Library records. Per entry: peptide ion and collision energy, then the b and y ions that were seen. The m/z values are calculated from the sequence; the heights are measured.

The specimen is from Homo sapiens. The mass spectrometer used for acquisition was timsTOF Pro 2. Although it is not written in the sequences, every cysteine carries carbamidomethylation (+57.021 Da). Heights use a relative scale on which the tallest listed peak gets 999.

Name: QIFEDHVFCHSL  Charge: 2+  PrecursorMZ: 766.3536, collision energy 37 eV
242.150 578 b2
356.193 765 y3
389.218 656 b3
516.224 648 y4
518.261 632 b4
633.288 812 b5
663.292 952 y5
762.360 796 y6
770.347 156 b6
869.415 843 b7
899.419 492 y7
1014.446 156 y8
1143.489 382 y9
1290.557 999 y10

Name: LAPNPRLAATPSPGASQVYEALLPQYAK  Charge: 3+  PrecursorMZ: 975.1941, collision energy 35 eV
381.213 506 y3
396.224 573 b4
503.296 959 b10(2+)
595.338 999 b12(2+)
606.325 406 y5
707.894 706 b15(2+)
711.885 873 y12(2+)
719.409 739 y6
815.439 653 b17(2+)
832.493 713 y7
833.499 506 b8
864.973 793 b18(2+)
867.957 526 y16(2+)
903.530 839 y8
904.536 366 b9
946.505 806 b19(2+)
959.999 500 y18(2+)
1005.584 519 b10
1011.026 539 b20(2+)
1032.572 266 y9
1046.545 406 b21(2+)
1103.087 406 b22(2+)
1138.102 606 y22(2+)
1159.629 333 b23(2+)
1189.669 340 b12
1195.636 127 y10
1294.704 286 y11
1509.795 333 y13

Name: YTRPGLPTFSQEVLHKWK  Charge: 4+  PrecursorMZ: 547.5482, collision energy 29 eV
344.692 371 b6(2+)
393.219 274 b7(2+)
421.219 236 b3
461.287 127 y3
518.272 20 b4
575.294 437 b5
577.819 294 y9(2+)
598.346 260 y4
651.354 285 y10(2+)
688.378 999 b6
701.878 106 y11(2+)
711.430 140 y5
750.404 170 y12(2+)
810.498 199 y6
886.478 224 b8
939.541 188 y7
1154.632 131 y9

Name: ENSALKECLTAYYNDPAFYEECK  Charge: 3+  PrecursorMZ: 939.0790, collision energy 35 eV
331.125 626 b3
402.162 645 b4
436.186 645 y3
438.184 538 y6(2+)
515.246 569 b5
522.229 948 y8(2+)
523.253 607 b9(2+)
565.229 544 y4
573.777 544 b10(2+)
579.742 63 y9(2+)
609.295 980 b11(2+)
636.764 651 y10(2+)
690.827 999 b12(2+)
718.295 961 y11(2+)
728.292 689 y5
772.359 683 b13(2+)
772.384 613 b7
799.827 519 y12(2+)
829.380 936 b14(2+)
835.346 373 y13(2+)
875.360 600 y6
885.869 911 y14(2+)
886.893 588 b15(2+)
935.420 360 b16(2+)
946.398 500 y7
970.938 639 b17(2+)
1043.450 696 y8
1044.473 563 b18(2+)
1045.498 563 b9
1126.004 373 b19(2+)
1146.546 253 b10
1158.477 322 y9
1190.526 619 b20(2+)
1207.538 835 y19(2+)
1217.583 696 b11
1272.520 702 y10
1335.062 531 b22(2+)
1380.646 651 b12
1435.583 297 y11
1598.647 677 y12
1669.684 512 y13